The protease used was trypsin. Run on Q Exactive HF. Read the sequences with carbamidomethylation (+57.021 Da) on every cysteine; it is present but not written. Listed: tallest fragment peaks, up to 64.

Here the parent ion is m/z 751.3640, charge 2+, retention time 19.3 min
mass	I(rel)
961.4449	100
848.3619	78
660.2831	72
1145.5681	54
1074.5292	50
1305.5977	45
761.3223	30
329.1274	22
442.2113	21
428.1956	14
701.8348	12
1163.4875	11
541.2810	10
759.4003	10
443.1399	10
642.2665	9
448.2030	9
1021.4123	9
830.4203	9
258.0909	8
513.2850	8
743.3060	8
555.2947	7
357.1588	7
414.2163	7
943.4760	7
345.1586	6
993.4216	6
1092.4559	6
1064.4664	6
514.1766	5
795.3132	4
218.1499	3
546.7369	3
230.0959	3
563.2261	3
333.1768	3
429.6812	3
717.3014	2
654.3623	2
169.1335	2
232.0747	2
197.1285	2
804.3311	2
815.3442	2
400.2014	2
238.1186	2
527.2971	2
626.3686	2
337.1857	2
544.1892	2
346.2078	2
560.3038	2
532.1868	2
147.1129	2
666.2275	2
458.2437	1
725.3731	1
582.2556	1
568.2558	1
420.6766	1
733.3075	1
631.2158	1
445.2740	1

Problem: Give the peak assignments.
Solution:
147.1129,y1+ +K
218.1499,y2+ +A
333.1768,y3+ +D
448.2030,y4+ +D
563.2261,y5+ +D
660.2831,y6+ +P
848.3619,y8+ +ST
961.4449,y9+ +I
1074.5292,y10+ +I
1145.5681,y11+ +A
1305.5977,y12+ +C
701.8348,y13++ +P
197.1285,b2+ +VP
357.1588,b3+ +C
428.1956,b4+ +A
541.2810,b5+ +I
654.3623,b6+ +I
642.2665,y6-H2O+
169.1335,a2+
400.2014,a4+
513.2850,a5+
626.3686,a6+
230.0959,internal PC-CO
232.0747,internal CA
258.0909,internal PC
329.1274,internal PCA
345.1586,internal CAI
442.2113,internal PCAI
443.1399,internal PDDD
458.2437,internal CAII
514.1766,internal PDDDA
555.2947,internal PCAII

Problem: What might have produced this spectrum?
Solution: VPCAIISTPDDDAK (0.99)

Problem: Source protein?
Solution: Dienelactone hydrolase domain-containing protein (PPAR00522_LOCUS7713, A0A7S0UT84, Polytomella parva), residues 175 to 188.

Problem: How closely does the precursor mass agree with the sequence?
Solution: theoretical_mz=751.3638; error=+0.3 ppm.

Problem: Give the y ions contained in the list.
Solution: y1, y2, y3, y4, y5, y6, y8, y9, y10, y11, y12 and y13.

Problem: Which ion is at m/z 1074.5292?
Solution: The peak at m/z 1074.5292 is the ion y10+, which here means the last 10 residues (IISTPDDDAK), charge 1+.